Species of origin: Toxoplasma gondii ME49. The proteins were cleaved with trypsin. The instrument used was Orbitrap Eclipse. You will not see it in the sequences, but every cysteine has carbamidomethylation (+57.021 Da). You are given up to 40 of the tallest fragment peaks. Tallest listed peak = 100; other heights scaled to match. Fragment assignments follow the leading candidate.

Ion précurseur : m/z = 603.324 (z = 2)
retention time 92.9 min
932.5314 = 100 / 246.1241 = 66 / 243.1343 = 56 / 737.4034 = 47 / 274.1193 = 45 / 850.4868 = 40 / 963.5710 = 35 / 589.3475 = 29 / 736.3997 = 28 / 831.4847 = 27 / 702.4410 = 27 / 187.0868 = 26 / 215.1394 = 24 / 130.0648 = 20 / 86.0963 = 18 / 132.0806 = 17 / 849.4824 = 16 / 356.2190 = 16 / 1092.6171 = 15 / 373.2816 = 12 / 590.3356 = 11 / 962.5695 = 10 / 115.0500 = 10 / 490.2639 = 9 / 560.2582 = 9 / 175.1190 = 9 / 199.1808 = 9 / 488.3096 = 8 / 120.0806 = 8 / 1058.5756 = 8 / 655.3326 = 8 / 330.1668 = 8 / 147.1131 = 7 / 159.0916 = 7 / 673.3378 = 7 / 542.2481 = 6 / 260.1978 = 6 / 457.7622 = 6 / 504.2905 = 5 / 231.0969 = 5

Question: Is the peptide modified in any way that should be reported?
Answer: No, none.

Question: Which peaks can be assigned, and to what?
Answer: 147.11 -> y1, 260.20 -> y2, 373.28 -> y3, 488.31 -> y4, 702.44 -> y6, 831.48 -> y7, 932.53 -> y8, 274.12 -> b2, 457.76 -> y8-H2O²⁺, 246.12 -> a2, 215.14 -> internal-IT, 231.10 -> internal-TE, 330.17 -> internal-ITD, 86.10 -> imm L/I, 159.09 -> imm W

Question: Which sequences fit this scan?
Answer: SWTEITDLLK (prob. 0.99)
Likely also present: IEIIFVSLDR, charge 2, m/z 602.85; its peaks: 175.12 -> y1, 243.13 -> b2, 356.22 -> b3, 490.26 -> y4, 736.40 -> y6, 849.48 -> y7, 962.57 -> y8